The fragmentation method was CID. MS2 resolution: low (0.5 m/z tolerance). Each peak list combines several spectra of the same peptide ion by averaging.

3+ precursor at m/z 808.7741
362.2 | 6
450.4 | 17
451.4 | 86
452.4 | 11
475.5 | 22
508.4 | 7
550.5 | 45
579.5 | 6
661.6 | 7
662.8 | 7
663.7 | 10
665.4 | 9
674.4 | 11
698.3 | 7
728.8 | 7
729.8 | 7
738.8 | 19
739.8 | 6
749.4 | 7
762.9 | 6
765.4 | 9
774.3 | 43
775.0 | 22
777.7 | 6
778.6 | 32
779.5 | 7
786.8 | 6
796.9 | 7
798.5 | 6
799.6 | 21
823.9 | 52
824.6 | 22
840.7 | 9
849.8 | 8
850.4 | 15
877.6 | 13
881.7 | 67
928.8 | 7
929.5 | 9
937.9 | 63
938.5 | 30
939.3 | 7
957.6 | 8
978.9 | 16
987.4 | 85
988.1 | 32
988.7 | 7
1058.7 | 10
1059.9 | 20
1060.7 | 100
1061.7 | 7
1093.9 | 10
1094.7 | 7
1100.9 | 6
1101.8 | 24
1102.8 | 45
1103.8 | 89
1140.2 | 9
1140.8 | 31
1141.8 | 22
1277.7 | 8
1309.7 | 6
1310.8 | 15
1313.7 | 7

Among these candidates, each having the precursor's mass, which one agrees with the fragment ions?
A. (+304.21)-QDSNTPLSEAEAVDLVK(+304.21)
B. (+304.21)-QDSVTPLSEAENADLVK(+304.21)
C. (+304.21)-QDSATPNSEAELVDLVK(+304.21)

Answer: A
Totals of matched b and y ions: 11 for A, 6 for B and 6 for C.

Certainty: 99%
Fragment ions:
- b7, 1060.7
- y1, 451.4
- b16^2, 987.4
- b14^2, 881.7
- b15^2, 937.9
- b13^2, 823.9
- y2, 550.5
- b12^2, 774.3
- y4, 778.6
- b16-H2O^2, 978.9
- b5, 850.4
- y5, 877.6
- y1 M+1, 452.4
- y3, 663.7
- b10-H2O^2, 665.4
- b12-H2O^2, 765.4
- y9, 1277.7
- b4, 749.4
- y15^2, 939.3
- y4 M+1, 779.5
- b7 M+1, 1061.7